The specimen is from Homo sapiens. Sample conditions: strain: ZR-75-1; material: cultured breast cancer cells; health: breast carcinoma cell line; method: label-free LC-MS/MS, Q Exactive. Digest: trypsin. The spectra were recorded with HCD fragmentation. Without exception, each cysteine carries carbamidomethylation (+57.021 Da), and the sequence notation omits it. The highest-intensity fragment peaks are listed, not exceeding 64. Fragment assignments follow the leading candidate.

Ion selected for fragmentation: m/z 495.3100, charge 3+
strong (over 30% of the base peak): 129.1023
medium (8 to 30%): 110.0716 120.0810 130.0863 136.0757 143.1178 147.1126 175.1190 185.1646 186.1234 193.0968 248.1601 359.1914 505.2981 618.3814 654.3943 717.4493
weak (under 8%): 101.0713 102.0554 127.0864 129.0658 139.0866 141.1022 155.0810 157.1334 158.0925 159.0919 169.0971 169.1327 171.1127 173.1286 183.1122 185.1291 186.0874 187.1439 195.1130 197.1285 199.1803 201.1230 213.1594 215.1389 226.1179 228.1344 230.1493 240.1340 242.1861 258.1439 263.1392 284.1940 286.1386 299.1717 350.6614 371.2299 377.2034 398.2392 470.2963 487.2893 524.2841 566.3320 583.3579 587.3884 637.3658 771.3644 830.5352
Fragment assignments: 147.1126: y1, 248.1601: y2, 377.2034: y3, 505.2981: y4, 618.3814: y5, 717.4493: y6, 830.5352: y7, 186.1234: b2, 583.3579: b6, 654.3943: b7, 129.1023: y1-H2O, 130.0863: y1-NH3, 230.1493: y2-H2O, 359.1914: y3-H2O, 487.2893: y4-H2O, 169.0971: b2-NH3, 226.1179: b3-NH3, 566.3320: b6-NH3, 637.3658: b7-NH3, 284.1940: internal GLL, 299.1717: internal LNA, 371.2299: internal IKE, 398.2392: internal GLLN, 470.2963: internal VIKE, 102.0554: immonium E
What it could be: {"GKGLLNAIVIKETK": 0.99}
Modifications: none | Molecular formula: C67H122N18O19 | Calculated monoisotopic mass: 1482.9134 Da | Share of listed intensity explained: 55% | Cleavages seen: 9 of 13 | Organism: Homo sapiens | Neutral mass: 1482.908 Da | Stretches of unproven order: G1-K2, G3-N6